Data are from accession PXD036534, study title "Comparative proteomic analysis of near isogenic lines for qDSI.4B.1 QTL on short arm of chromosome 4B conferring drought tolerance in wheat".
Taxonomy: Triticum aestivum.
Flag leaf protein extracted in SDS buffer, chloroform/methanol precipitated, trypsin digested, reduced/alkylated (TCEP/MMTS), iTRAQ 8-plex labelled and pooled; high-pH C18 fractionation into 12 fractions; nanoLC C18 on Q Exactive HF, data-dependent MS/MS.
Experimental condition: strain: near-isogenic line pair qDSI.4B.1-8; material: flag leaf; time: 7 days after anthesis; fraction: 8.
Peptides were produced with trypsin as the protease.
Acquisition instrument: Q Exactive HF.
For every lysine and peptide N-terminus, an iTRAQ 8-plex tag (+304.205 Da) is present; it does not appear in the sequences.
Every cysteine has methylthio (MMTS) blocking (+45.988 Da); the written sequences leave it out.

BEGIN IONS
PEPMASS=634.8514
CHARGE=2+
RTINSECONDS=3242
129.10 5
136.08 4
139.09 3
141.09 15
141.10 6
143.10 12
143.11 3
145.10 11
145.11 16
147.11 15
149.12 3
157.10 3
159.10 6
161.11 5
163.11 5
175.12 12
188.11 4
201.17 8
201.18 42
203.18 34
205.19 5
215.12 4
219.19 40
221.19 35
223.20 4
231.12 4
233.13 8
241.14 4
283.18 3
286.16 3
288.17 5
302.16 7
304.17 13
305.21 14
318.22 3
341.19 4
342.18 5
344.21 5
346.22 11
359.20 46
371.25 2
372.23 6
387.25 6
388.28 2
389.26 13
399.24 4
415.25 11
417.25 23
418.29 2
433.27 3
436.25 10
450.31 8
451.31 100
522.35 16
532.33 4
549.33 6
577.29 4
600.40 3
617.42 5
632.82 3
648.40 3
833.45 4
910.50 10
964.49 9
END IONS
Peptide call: MLVFDPSR
Confidence: 0.90
Competing matches: none found
Calculated monoisotopic mass: 1267.6901 Da
Precursor error: -1.5 ppm
Intensity explained: 17%
Peak identities:
ion	m/z
y1	175.12
y3	359.20
y7	833.45
b1	436.25
b2	549.33
b3	648.40
b5	910.50
y3-H2O	341.19
y3-NH3	342.18
cleaved tag	305.21